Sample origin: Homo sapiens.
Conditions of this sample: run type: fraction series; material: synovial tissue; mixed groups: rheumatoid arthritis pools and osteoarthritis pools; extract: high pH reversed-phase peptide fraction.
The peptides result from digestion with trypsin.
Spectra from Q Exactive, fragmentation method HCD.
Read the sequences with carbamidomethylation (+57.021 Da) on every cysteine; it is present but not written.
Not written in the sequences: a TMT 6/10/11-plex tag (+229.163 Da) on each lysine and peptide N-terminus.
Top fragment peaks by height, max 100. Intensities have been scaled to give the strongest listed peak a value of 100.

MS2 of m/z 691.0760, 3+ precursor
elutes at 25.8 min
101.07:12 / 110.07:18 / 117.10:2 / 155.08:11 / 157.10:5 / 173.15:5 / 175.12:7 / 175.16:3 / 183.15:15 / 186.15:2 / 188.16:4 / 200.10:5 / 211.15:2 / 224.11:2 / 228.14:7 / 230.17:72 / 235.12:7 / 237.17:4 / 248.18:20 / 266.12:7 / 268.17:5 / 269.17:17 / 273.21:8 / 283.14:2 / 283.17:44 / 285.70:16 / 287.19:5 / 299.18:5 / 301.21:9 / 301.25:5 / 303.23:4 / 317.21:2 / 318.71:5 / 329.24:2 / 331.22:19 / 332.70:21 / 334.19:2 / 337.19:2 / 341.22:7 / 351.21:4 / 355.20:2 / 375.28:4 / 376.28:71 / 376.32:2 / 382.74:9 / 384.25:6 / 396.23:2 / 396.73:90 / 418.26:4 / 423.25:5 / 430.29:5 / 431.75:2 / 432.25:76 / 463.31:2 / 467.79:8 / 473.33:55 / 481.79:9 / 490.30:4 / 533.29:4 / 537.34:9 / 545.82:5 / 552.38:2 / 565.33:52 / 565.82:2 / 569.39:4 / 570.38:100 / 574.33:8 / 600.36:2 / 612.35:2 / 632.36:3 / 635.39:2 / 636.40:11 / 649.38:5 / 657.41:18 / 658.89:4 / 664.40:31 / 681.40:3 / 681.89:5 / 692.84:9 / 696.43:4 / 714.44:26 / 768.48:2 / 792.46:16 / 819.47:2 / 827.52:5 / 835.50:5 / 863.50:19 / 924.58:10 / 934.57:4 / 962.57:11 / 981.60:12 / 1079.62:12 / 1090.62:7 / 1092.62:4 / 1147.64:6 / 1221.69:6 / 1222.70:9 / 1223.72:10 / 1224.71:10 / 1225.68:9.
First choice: TPHVQAVQGPLGSPPK
Certainty: high, 99%
Next best: none found
PTMs: only the fixed ones; Theoretical neutral mass: 2070.1992 Da; Backbone bonds with an ion: 14 of 15; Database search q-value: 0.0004; Protein's organism: Homo sapiens; Precursor neutral mass: 2070.206 Da; Residues the ladder does not order: P2-H3
Fragment ions: 101.07: Imm-Q, 110.07: Imm-H, 155.08: internal-GP, 183.15: internal-PL-CO, 200.10: internal-QA, 211.15: internal-PL, 228.14: internal-VQ, 230.17: cleaved tag, 235.12: internal-PH, 237.17: y2(2+), 268.17: internal-GPL, 283.14: internal-QGP, 283.17: b3(2+), 285.70: y3(2+), 299.18: internal-VQA, 303.23: a1, 331.22: b1, 332.70: b4(2+), 334.19: internal-PHV, 355.20: internal-PLGS, 376.28: y1, 396.73: b5(2+), 423.25: b6-H2O(2+), 432.25: b6(2+), 473.33: y2, 481.79: b7(2+), 533.29: internal-PHVQA, 537.34: a3, 545.82: b8(2+), 565.33: b3, 570.38: y3, 574.33: b9(2+), 632.36: internal-PHVQAV, 636.40: a4, 657.41: y4, 664.40: b4, 696.43: y5-H2O, 714.44: y5, 792.46: b5, 827.52: y6, 835.50: a6, 863.50: b6, 924.58: y7, 934.57: a7, 962.57: b7, 981.60: y8, 1090.62: b8, 1092.62: y9-NH3, 1147.64: b9